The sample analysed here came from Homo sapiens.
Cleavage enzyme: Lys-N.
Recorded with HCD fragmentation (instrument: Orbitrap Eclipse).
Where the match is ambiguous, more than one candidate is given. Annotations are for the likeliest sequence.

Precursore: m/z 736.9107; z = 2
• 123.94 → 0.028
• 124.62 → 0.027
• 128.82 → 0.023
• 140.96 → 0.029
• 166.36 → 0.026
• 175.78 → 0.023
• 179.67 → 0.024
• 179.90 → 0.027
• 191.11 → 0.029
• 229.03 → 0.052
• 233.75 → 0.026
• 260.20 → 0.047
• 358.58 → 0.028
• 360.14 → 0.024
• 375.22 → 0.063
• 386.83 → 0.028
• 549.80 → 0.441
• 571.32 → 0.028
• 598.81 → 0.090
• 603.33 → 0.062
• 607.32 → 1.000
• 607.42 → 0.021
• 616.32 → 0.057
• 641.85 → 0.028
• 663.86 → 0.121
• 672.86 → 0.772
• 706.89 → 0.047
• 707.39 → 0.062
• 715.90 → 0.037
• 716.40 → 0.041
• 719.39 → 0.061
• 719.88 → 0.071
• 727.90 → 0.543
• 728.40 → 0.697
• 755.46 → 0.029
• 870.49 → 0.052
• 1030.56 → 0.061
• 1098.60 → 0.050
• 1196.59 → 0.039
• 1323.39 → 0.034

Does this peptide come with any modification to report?
No modification to report.

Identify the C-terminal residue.
K, lysine.

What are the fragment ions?
260.20  y2
375.22  y3
603.33  y5
1030.56  y8
672.86  y11++
755.46  b6
870.49  b7
1098.60  b9
549.80  b9++
607.32  b10++
663.86  b11++
1196.59  b10-NH3
598.81  b10-NH3++
727.90  prec-H2O++
728.40  prec-NH3++

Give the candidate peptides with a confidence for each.
KGKERRDLDDLK - high

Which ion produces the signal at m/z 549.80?
The m/z 549.80 peak is b9++, meaning the first 9 residues (KGKERRDLD), charge 2+.